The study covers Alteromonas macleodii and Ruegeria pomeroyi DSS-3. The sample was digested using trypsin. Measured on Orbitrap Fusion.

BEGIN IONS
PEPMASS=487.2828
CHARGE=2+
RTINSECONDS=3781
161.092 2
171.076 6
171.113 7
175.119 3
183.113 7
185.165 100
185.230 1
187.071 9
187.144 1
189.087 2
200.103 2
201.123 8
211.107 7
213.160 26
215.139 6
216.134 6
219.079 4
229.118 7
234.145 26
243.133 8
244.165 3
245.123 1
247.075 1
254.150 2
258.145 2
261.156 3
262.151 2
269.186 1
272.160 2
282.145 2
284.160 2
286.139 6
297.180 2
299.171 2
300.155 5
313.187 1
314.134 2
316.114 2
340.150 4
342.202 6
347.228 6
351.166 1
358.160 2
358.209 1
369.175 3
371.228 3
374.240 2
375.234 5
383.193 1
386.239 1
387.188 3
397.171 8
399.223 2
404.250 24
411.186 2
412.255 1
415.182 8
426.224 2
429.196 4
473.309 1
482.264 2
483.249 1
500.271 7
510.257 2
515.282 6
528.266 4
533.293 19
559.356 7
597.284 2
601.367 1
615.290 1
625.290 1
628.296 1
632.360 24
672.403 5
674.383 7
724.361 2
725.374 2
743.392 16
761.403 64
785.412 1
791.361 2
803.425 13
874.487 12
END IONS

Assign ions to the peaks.
m/z 234.15: y(2)
m/z 347.23: y(3)
m/z 404.25: y(4)
m/z 533.29: y(5)
m/z 632.36: y(6)
m/z 761.40: y(7)
m/z 874.49: y(8)
m/z 213.16: b(2)
m/z 342.20: b(3)
m/z 216.13: y(2)-18
m/z 386.24: y(4)-18
m/z 515.28: y(5)-18
m/z 258.15: y(5)-18^2+
m/z 743.39: y(7)-18
m/z 185.17: a(2)
m/z 183.11: int(LS-18)
m/z 187.07: int(EG)
m/z 201.12: int(LS)
m/z 211.11: int(EV-18)
m/z 215.14: int(IE-28)
m/z 229.12: int(EV)
m/z 243.13: int(IE)
m/z 286.14: int(VEG)
m/z 340.15: int(EVE-18)
m/z 358.16: int(EVE)
m/z 387.19: int(EGLS)
m/z 399.22: int(VEGL)

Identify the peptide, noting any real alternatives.
VIEVEGLSK
Confidence: 0.99
Probably mixed in: AVEDAILSR/2 at m/z 487.27, with b(2) 171.11, y(1) 175.12, y(2) 262.15, b(3) 300.16, y(3) 375.23, b(4) 415.18, y(5) 559.36, y(6) 674.38, y(7) 803.43